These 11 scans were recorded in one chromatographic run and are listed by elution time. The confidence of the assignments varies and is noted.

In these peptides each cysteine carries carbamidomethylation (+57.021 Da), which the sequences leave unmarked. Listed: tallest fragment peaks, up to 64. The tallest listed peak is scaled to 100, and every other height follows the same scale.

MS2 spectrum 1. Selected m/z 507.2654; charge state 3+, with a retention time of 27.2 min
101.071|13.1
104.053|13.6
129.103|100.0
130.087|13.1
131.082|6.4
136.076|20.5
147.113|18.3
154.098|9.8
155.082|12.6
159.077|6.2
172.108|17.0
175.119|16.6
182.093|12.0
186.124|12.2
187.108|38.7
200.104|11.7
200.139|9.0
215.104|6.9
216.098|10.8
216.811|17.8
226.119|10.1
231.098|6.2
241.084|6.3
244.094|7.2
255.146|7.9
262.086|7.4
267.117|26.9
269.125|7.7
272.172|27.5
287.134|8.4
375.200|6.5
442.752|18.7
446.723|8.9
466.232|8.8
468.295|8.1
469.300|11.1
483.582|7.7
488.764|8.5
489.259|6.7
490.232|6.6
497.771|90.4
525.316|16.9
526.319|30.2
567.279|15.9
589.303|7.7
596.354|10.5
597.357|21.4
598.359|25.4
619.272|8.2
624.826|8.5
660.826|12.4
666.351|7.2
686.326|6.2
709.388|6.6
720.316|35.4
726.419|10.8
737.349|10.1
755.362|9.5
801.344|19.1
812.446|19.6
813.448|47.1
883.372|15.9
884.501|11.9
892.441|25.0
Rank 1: AKDQGKPEVGEYAK
Estimated probability: 90%
Calculated monoisotopic mass: 1518.7678 Da
Backbone bonds with an ion: 6 of 13
Protein's organism: Homo sapiens
Marked peaks:
101.071 immonium Q
129.103 y1-H2O
130.087 y1-NH3
136.076 immonium Y
147.113 y1
200.139 b2
446.723 y8 2+
483.582 y13 3+
567.279 y5
660.826 y12 2+
666.351 y6
892.441 y8
Probably mixed in: QASQAGPVPR (2+, m/z 505.77): y1 175.119, b2 200.104, y2 272.172, b3 287.134, y4 468.295, y5 525.316, y6 596.354

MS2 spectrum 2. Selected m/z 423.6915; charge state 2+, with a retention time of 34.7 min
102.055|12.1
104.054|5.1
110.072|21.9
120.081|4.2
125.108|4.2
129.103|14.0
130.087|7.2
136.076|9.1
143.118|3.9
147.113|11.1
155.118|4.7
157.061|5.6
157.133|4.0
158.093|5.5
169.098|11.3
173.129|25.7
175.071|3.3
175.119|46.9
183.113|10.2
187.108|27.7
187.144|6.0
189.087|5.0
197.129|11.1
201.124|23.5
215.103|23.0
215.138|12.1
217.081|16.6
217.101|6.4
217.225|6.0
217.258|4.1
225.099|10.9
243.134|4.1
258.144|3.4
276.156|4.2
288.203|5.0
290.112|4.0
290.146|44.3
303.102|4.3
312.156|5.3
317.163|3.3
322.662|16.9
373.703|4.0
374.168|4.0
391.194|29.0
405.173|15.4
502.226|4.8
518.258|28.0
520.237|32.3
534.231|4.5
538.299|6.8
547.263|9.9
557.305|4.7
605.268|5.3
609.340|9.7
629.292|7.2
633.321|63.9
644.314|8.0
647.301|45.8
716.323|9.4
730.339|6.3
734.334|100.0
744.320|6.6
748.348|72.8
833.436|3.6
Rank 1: SDPGWER
Estimated probability: 90%
Calculated monoisotopic mass: 845.3668 Da
Backbone bonds with an ion: 3 of 6
Protein's organism: Homo sapiens
Marked peaks:
102.055 immonium E
158.093 y1-NH3
175.071 a2
175.119 y1
322.662 y5 2+
547.263 y4
644.314 y5
Probably mixed in: LSELDDR (2+, m/z 424.21): b2 201.124, y2 290.146, y3 405.173, y4 518.258, y5 647.301, y6 734.334

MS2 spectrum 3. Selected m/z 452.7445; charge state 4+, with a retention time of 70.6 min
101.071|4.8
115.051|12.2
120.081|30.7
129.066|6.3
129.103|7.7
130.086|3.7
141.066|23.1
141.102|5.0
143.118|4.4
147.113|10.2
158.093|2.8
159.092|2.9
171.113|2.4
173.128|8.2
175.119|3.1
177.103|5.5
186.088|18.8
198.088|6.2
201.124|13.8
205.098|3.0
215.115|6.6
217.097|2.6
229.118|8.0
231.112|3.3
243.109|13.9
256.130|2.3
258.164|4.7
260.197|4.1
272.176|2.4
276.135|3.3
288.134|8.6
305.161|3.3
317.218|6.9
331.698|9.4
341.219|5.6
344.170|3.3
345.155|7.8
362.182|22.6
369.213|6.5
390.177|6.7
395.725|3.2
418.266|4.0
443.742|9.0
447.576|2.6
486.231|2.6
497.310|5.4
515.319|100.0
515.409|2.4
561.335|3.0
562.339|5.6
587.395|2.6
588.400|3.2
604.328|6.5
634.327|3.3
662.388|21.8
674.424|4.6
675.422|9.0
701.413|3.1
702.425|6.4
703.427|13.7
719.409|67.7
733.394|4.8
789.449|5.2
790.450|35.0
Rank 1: NQQNISSVKYKEEIK
Estimated probability: 90%
Calculated monoisotopic mass: 1806.9476 Da
Backbone bonds with an ion: 5 of 14
Protein's organism: Homo sapiens
Marked peaks:
101.071 immonium Q
129.103 y1-H2O
130.086 y1-NH3
147.113 y1
215.115 a2
243.109 b2
260.197 y2
662.388 y11 2+
719.409 y12 2+
Probably mixed in: GGAGFPTGLK (2+, m/z 452.75): b2 115.051, b3 186.088, y3 317.218, b5 390.177, y4 418.266, y5 515.319, y8 790.450

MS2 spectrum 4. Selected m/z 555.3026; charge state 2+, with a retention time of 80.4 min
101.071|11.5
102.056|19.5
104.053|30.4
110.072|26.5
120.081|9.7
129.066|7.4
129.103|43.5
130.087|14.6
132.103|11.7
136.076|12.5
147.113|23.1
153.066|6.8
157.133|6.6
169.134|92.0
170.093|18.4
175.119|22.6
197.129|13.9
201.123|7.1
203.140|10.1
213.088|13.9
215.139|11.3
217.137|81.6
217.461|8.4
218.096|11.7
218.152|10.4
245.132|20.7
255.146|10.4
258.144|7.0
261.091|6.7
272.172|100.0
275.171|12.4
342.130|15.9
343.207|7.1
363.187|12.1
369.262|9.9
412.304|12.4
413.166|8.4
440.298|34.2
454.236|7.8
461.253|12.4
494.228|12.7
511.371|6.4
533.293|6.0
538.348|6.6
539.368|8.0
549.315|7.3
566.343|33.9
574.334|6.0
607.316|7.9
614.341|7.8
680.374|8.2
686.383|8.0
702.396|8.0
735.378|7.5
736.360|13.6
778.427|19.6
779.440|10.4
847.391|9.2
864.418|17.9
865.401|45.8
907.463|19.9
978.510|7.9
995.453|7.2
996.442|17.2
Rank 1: QRLPAPDEAI
Estimated probability: 90%
Calculated monoisotopic mass: 1108.5877 Da
Backbone bonds with an ion: 4 of 9
Protein's organism: Homo sapiens
Marked peaks:
101.071 a1
102.056 immonium E
132.103 y1
203.140 y2
454.236 b8 2+
538.348 a5
549.315 b5-NH3
566.343 b5
778.427 b7
907.463 b8
978.510 b9

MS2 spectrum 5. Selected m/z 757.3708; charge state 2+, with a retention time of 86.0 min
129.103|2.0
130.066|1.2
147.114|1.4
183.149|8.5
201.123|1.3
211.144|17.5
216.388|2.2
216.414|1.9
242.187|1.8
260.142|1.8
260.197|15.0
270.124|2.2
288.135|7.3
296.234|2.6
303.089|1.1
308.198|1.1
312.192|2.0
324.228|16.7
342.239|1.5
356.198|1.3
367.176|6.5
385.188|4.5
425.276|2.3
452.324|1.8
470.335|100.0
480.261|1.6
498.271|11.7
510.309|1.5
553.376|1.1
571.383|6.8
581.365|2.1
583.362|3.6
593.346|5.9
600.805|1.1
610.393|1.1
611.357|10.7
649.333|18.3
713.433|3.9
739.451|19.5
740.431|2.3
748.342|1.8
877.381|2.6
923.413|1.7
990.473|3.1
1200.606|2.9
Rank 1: TDPPIIEGNMEAAR
Estimated probability: 90%
Calculated monoisotopic mass: 1512.7242 Da
Backbone bonds with an ion: 5 of 13
Protein's organism: Homo sapiens
Marked peaks:
600.805 y11 2+
649.333 y12 2+
748.342 y7
877.381 y8
990.473 y9
1200.606 y11

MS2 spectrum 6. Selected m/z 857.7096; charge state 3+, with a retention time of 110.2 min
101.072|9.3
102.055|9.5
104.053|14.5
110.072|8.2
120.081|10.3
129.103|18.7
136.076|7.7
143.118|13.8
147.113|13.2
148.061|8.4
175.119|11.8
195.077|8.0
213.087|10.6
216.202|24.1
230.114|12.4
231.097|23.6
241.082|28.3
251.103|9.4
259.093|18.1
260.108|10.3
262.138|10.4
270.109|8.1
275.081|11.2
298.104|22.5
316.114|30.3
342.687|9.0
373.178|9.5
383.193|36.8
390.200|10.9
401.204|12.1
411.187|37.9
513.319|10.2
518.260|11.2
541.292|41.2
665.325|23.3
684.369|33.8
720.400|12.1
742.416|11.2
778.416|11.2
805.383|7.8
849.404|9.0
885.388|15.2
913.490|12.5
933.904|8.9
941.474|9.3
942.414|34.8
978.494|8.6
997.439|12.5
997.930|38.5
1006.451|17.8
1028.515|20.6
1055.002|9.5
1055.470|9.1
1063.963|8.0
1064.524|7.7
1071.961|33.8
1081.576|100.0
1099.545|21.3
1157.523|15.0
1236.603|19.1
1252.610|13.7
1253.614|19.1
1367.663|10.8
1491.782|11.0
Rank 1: EEGLMQNCNQMHASYLFQQDK
Estimated probability: 99%
Calculated monoisotopic mass: 2570.0988 Da
Backbone bonds with an ion: 18 of 20
Protein's organism: Homo sapiens
Marked peaks:
101.072 immonium Q
102.055 a1
104.053 immonium M
110.072 immonium H
120.081 immonium F
129.103 y1-H2O
136.076 immonium Y
147.113 y1
231.097 a2
241.082 b2-H2O
251.103 internal SY
259.093 b2
260.108 internal MQ
262.138 y2
275.081 internal NC
298.104 b3-H2O
316.114 b3
373.178 y3-NH3
390.200 y3
411.187 b4-H2O
518.260 y4
665.325 y5
778.416 y6
805.383 y13 2+
885.388 y14 2+
933.904 y15-NH3 2+
941.474 y7
942.414 y15 2+
997.439 y16-H2O 2+
997.930 y16-NH3 2+
1006.451 y16 2+
1028.515 y8
1071.961 y17 2+
1099.545 y9
1236.603 y10
1367.663 y11

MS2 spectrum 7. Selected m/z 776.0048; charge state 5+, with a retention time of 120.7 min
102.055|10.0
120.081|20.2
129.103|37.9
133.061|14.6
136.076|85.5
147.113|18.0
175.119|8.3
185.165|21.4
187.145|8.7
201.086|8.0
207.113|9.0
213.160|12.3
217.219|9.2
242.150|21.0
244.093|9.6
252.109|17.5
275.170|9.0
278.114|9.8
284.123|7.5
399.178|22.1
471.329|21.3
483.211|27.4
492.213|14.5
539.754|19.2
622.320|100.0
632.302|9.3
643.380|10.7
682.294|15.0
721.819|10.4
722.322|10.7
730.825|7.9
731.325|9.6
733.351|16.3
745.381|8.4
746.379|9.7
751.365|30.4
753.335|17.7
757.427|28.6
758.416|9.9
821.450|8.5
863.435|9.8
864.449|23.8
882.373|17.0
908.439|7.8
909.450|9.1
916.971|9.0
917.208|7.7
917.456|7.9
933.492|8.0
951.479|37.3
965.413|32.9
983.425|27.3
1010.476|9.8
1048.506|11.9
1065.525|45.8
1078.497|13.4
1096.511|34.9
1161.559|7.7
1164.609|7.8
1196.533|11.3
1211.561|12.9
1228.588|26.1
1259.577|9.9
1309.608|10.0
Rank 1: IVTIHQEPFVYVKPTLSDGTCKEEFTVNGDPVKK
Estimated probability: 60%
Marked peaks:
102.055 immonium E
120.081 immonium F
129.103 y1-H2O
136.076 immonium Y
147.113 y1
185.165 a2
213.160 b2
471.329 y4
643.380 y6
757.427 y7
821.450 b7
1161.559 y21 2+
Probably mixed in: NHFPGEAETLYNSLEPSYQK (3+, m/z 775.37): b2 252.109, y2 275.170, b3 399.178, y5 622.320, b6 682.294, y6 751.365, b7 753.335, y7 864.449, b8 882.373, y8 951.479, b9 983.425, y9 1065.525, b10 1096.511, y10 1228.588, b11 1259.577

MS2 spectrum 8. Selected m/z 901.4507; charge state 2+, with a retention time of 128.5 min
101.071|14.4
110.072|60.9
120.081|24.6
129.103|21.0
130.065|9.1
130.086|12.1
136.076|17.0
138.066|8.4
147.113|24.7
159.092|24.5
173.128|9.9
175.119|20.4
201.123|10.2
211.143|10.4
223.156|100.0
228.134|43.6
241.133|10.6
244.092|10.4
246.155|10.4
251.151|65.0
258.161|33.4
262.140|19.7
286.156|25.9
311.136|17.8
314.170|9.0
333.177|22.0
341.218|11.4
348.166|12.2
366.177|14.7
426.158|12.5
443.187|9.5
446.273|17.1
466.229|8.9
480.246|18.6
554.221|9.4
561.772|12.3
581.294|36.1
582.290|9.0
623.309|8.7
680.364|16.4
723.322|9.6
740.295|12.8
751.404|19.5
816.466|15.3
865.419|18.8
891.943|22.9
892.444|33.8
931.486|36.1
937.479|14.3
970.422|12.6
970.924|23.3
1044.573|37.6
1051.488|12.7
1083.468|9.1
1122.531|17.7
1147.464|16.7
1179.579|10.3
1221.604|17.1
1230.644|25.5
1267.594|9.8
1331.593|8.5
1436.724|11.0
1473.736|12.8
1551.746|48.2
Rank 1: HIDGSLNQWAVTFADK
Estimated probability: 99%
Calculated monoisotopic mass: 1800.8795 Da
Backbone bonds with an ion: 11 of 15
Protein's organism: Homo sapiens
Marked peaks:
101.071 immonium Q
110.072 immonium H
120.081 immonium F
129.103 y1-H2O
130.086 y1-NH3
147.113 y1
159.092 immonium W
173.128 internal SL-CO
201.123 internal SL
223.156 a2
228.134 internal LN
251.151 b2
262.140 y2
333.177 y3
348.166 b3-H2O
366.177 b3
480.246 y4
561.772 b10 2+
581.294 y5
623.309 b6
680.364 y6
751.404 y7
865.419 b8
892.444 prec-H2O 2+
937.479 y8
1051.488 b9
1122.531 b10
1179.579 y10
1221.604 b11
1436.724 y13
1551.746 y14

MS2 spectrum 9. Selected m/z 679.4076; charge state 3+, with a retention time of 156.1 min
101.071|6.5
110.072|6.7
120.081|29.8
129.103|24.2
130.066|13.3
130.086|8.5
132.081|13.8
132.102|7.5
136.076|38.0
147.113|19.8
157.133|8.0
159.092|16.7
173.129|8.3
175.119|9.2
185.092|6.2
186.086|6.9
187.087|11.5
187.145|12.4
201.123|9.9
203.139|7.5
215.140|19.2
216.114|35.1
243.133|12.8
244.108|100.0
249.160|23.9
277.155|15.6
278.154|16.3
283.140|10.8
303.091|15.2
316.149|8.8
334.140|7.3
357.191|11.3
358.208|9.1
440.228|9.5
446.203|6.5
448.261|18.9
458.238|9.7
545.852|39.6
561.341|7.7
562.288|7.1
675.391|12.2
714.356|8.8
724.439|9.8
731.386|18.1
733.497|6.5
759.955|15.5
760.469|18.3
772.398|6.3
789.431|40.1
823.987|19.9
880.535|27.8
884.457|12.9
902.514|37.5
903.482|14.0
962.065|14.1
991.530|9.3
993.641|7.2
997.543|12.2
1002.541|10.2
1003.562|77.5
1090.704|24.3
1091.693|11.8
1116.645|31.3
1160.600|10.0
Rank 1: IYIQAHIDRDVLIVLVR
Estimated probability: 90%
Calculated monoisotopic mass: 2035.1942 Da
Backbone bonds with an ion: 6 of 16
Protein's organism: Homo sapiens
Marked peaks:
101.071 immonium Q
110.072 immonium H
136.076 immonium Y
175.119 y1
249.160 a2
277.155 b2
724.439 y12 2+
759.955 y13 2+
823.987 y14 2+
880.535 y15 2+
962.065 y16 2+
Probably mixed in: GWLTINNIGIMK (2+, m/z 680.38): y1 147.113, b2 244.108, y2 278.154, b3 357.191, y4 448.261, b4 458.238, y5 561.341, y6 675.391, y7 789.431, y8 902.514, y9 1003.562, y10 1116.645

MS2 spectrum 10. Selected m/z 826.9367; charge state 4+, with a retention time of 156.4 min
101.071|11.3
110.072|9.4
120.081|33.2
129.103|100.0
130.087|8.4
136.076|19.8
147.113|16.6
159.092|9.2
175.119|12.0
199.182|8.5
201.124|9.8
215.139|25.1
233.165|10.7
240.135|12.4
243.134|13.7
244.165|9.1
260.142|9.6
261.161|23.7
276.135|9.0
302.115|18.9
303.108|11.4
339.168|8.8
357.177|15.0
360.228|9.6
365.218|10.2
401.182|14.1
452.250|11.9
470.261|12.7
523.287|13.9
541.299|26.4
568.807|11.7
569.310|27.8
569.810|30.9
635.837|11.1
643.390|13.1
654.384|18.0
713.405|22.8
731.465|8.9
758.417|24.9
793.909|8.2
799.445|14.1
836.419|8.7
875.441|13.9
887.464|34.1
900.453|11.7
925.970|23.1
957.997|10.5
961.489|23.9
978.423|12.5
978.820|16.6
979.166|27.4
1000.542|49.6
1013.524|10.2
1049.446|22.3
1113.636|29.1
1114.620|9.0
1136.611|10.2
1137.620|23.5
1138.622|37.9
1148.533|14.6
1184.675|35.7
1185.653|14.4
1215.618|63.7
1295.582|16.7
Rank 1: LEKPPKEGVYELATFQMKPGGPALWGDAFK
Estimated probability: 90%
Calculated monoisotopic mass: 3303.7002 Da
Backbone bonds with an ion: 9 of 29
Protein's organism: Homo sapiens
Marked peaks:
101.071 immonium Q
120.081 immonium F
129.103 y1-H2O
130.087 y1-NH3
136.076 immonium Y
147.113 y1
159.092 immonium W
215.139 a2
243.134 b2
365.218 y3
452.250 internal EKPP
635.837 b11 2+
836.419 y7
875.441 y16 2+
925.970 y17 2+
961.489 y18 2+
1215.618 y12

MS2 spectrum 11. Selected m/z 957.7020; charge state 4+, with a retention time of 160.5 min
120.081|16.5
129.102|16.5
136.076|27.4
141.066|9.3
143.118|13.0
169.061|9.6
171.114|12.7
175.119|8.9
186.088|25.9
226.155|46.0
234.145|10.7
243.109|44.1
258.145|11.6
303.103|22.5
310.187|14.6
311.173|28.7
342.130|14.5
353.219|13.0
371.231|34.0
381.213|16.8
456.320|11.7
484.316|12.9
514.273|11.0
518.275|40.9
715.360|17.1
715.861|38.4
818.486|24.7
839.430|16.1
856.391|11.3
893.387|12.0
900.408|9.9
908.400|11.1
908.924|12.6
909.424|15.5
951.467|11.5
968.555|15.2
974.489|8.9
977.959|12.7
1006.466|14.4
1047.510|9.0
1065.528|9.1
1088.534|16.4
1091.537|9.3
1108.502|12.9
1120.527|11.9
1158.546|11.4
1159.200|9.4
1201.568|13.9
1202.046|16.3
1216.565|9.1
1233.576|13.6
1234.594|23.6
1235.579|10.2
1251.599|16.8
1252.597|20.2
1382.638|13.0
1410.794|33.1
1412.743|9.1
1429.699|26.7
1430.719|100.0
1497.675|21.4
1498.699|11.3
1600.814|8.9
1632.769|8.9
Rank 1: ANGINPEDLSQKEYSDLLNTQDMYNDDLIHFSK
Estimated probability: 90%
Calculated monoisotopic mass: 3826.7632 Da
Backbone bonds with an ion: 12 of 32
Protein's organism: Homo sapiens
Marked peaks:
120.081 immonium F
129.102 y1-H2O
136.076 immonium Y
169.061 b2-NH3
186.088 b2
234.145 y2
243.109 b3
342.130 internal PED
381.213 y3
518.275 y4
974.489 y8
1006.466 y25 3+
1088.534 y9
1216.565 y20 2+
1233.576 y10-H2O
1234.594 y10-NH3
1251.599 y10
1252.597 y10 13C
1382.638 y11
1497.675 y12

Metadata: Source organism: Homo sapiens. Conditions of this sample: material: brain tissue; clinical group: idiopathic Parkinson's disease. Protease: trypsin. The spectra come from Q Exactive HF, and fragmentation was by HCD.